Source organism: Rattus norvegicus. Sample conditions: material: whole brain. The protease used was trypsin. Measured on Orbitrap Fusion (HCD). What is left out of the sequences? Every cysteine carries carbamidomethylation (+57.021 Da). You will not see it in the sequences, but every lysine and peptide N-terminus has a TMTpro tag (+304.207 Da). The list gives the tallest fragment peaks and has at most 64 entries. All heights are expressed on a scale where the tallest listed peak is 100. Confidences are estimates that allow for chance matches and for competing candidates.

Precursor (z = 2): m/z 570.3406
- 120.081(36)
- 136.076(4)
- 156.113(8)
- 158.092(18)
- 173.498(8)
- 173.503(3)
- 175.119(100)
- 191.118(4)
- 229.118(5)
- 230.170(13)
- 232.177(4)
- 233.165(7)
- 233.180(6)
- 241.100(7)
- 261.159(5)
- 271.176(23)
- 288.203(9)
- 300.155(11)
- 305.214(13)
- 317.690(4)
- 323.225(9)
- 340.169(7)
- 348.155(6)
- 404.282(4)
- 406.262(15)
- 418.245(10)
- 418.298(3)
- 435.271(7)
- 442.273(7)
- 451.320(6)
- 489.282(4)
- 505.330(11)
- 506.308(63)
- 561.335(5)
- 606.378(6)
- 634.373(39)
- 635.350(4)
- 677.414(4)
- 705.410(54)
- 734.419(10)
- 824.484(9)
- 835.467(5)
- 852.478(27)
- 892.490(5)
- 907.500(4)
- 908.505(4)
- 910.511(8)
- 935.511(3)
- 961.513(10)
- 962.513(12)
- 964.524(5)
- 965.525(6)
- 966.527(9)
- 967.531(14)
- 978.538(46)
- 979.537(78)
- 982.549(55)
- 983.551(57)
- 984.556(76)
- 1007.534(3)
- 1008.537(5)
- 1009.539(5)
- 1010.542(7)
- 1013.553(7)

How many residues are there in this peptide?
The peptide is 7 residues long.

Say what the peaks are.
175.119 [y1 +R], 288.203 [y2 +L], 435.271 [y3 +F], 506.308 [y4 +A], 635.350 [y5 +E], 734.419 [y6 +V], 406.262 [b1 +T], 505.330 [b2 +V], 634.373 [b3 +E], 705.410 [b4 +A], 852.478 [b5 +F], 158.092 [y1-NH3], 271.176 [y2-NH3], 418.245 [y3-NH3], 489.282 [y4-NH3], 606.378 [a3], 677.414 [a4], 824.484 [a5], 561.335 [precursor-H2O++], 229.118 [internal VE], 233.165 [internal FL-CO], 261.159 [internal FL], 300.155 [internal VEA], 348.155 [internal EAF], 120.081 [immonium F], 305.214 [tag ion]

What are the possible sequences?
TVEAFLR - 0.99

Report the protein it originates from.
Translation initiation factor eIF2B subunit beta (Eif2b2, Q62818), residues 173 to 179.